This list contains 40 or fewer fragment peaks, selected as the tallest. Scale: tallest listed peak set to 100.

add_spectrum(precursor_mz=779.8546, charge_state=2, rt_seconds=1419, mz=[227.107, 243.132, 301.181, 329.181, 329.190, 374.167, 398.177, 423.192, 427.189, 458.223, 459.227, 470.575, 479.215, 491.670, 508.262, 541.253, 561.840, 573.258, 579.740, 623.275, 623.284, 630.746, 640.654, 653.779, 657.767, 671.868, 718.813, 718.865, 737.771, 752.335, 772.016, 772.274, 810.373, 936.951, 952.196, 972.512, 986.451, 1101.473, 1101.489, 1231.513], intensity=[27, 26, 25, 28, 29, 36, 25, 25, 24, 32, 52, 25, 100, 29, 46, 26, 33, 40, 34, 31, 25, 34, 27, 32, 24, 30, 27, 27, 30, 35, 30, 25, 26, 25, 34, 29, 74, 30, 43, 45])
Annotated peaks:
ion	m/z
a3	301.181
b3	329.181
b4	458.223
y4	479.215
b5	573.258
b13-NH3^2	718.813
y9	986.451
y10	1101.489
Potential peptides: {"TNIEDPSSHVPEFS": "fairly confident, 90%"}
Mods: none
Error: -0.0 ppm
Bond coverage: 4 of 13
Measured neutral mass: 1557.695 Da
Stretches of unproven order: T1-I3, P6-V10, P11-S14

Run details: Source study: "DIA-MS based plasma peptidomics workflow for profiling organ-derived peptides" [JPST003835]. The sample was obtained from Mus musculus. Conditions of this sample: material: plasma; extract: endogenous peptide extract. Proteolytic digestion was not part of the sample preparation. For these measurements the instrument was timsTOF HT.